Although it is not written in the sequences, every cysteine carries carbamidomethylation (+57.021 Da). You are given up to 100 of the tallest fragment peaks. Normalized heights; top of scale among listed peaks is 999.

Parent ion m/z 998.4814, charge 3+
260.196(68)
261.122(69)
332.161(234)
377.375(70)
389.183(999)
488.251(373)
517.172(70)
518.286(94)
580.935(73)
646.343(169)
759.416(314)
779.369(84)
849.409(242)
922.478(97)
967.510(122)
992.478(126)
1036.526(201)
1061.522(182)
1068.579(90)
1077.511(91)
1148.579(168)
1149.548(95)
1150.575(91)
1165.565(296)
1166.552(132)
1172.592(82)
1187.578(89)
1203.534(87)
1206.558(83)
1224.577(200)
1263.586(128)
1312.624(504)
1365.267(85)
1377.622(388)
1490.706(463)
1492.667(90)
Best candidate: EESYKPIVDYIDTQFENYLQEELK, 90%
Mods: none
Formula: C136H201N29O47
Precursor mass error: -0.2 ppm
Bond coverage: 10 of 23
From protein: Septin-8-A (sept8a, Q642H3)
Location: 112-135
Explained peaks: y2 at 260.20, y4 at 518.29, y5 at 646.34, y6 at 759.42, y7 at 922.48, p-18^3 at 992.48, y8 at 1036.53, b9 at 1061.52, y9 at 1165.57, b10-18 at 1206.56, b10 at 1224.58, y10 at 1312.62

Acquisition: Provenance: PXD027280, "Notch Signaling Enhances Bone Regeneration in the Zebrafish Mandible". The biological source of the sample is Danio rerio. Homogenized mandible tissue protein (200 µg) digested by FASP with LysC and trypsin, C18 desalted; nanoUPLC 180 min reversed-phase gradient on Q Exactive HF, positive ESI, Top15 data-dependent HCD. Recorded for this sample: material: regenerating mandible tissue. The sample was digested using trypsin. The data come from Q Exactive HF. Fragment m/z values are singly charged equivalents where a charge could be assigned, and as recorded otherwise.